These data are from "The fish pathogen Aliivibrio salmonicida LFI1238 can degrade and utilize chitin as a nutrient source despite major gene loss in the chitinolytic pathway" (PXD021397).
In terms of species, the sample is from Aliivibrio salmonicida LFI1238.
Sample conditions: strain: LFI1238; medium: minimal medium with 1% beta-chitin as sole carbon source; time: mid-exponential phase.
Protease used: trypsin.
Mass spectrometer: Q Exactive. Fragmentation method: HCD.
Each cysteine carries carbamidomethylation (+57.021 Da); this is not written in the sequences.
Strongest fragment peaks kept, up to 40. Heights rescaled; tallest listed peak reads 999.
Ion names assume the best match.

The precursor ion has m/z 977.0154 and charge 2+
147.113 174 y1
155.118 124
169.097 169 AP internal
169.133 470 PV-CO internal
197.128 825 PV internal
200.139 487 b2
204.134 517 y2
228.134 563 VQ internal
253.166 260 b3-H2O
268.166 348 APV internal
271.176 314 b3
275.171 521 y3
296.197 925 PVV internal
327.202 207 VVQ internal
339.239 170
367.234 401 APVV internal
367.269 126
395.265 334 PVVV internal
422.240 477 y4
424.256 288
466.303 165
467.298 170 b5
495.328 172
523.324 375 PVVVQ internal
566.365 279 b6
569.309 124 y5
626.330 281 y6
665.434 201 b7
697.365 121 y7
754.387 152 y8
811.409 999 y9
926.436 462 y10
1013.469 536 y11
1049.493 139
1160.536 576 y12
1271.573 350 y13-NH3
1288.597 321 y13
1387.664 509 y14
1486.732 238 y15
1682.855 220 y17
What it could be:
- AKAPVVVQFSN(+0.98)GGAGFFAGK - high, 99%
PTMs: deamidation on N11; Chemical formula: C91H137N23O25; Error: +0.3 ppm; Explained intensity: 92%; Protein: Fructose-bisphosphate aldolase (fbaA, B6EMW3); Location: 53-72; Observed mass: 1952.016 Da; Order taken from the database: A1-K2, P4-V5